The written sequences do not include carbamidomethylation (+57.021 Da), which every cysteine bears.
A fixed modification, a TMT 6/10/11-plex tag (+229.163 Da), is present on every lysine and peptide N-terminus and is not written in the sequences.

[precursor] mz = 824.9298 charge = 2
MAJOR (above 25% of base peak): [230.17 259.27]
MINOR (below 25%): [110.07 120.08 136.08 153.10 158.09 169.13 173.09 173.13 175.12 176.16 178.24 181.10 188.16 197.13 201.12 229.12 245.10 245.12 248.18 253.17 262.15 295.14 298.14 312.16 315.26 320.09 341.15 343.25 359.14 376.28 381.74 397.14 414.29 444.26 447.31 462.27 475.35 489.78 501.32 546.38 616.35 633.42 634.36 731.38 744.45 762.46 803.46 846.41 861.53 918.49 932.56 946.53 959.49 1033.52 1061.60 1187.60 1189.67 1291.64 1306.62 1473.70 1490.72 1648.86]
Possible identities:
1. IASDN[Deamidated]DILDSISR, 99%
PTMs: deamidation on N5 | Molecular formula: C66[13C]4H118N17[15N]O27 | Theoretical neutral mass: 1647.8518 Da | Precursor mass error: -4.1 ppm | Matched intensity: 41% | Backbone bonds with an ion: 10 of 12 | Measured neutral mass: 1647.845 Da
Matched peaks: {"175.12": "y1", "262.15": "y2", "462.27": "y4", "803.46": "y7", "918.49": "y8", "1033.52": "y9", "1306.62": "y12", "343.25": "b1", "414.29": "b2", "501.32": "b3", "616.35": "b4", "731.38": "b5", "846.41": "b6", "959.49": "b7", "1187.60": "b9", "158.09": "y1-17", "245.12": "y2-17", "444.26": "y4-18", "315.26": "a1", "1648.86": "prec", "230.17": "tag ion"}

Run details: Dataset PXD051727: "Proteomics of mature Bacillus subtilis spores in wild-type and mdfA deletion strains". The sample originates from Bacillus subtilis PY79. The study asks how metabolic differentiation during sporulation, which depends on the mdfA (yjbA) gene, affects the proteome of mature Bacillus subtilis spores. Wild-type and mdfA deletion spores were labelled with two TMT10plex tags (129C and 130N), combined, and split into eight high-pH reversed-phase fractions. Sample conditions: strain: PY79; material: mature spores; extract: high pH reversed-phase peptide fraction; fraction: 1. Protease: trypsin. The instrument was Orbitrap Fusion.